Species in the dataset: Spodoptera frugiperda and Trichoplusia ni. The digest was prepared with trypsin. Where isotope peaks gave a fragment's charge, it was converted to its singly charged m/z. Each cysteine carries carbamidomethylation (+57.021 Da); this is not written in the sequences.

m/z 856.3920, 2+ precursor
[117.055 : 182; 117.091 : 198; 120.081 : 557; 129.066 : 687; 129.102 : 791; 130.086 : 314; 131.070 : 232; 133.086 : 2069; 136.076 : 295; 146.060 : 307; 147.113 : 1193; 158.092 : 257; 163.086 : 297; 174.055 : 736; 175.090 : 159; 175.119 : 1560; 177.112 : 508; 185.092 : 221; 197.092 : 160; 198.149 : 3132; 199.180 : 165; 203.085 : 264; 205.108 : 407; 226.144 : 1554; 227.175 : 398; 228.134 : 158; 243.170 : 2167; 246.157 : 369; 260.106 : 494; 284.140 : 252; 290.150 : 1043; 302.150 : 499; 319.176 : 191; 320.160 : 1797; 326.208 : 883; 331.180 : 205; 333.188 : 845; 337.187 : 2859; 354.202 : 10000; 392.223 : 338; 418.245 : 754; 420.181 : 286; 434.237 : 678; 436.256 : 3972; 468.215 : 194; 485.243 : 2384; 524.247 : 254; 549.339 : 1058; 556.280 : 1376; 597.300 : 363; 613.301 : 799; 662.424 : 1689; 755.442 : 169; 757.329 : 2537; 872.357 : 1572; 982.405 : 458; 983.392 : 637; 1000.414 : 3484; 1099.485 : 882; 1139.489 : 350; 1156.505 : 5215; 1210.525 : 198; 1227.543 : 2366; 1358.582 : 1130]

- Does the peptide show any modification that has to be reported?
  Yes. To report: ammonia loss on Q3 and oxidation on M4.

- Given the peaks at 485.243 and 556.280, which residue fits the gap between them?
  Measured gap 71.037 versus residue mass 71.037: a match to alanine (A).

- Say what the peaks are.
  175.12: y(1) +R, 246.16: y(2) +A, 333.19: y(3) +S, 434.24: y(4) +T, 597.30: y(5) +Y, 757.33: y(6) +C, 872.36: y(7) +D, 1000.41: y(8) +Q, 1099.49: y(9) +V, 1156.51: y(10) +G, 1227.54: y(11) +A, 227.18: b(2) +LL, 485.24: b(4) +Q(-nh3)M(ox), 556.28: b(5) +A, 613.30: b(6) +G, 158.09: y(1)-NH3, 982.41: y(8)-H2O, 983.39: y(8)-NH3, 1139.49: y(10)-NH3, 1210.53: y(11)-NH3, 468.22: b(4)-NH3, 199.18: a(2), 228.13: internal-AGV, 136.08: immonium Y

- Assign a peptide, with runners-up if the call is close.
  LLQ(-nh3)M(ox)AGVQDCYTSAR
Estimated confidence: 90%

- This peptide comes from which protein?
  Small ribosomal subunit protein uS5 (LOC118263612, Q8I865, Spodoptera frugiperda), residues 203 to 217; it is shared, with other genes numbering 1.

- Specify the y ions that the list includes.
  y1, y2, y3, y4, y5, y6, y7, y8, y9, y10 and y11.

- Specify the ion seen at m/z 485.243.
  Peak at m/z 485.243, assigned b(4): the first 4 residues (LLQM), charge 1+.

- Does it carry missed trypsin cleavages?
  The peptide contains none.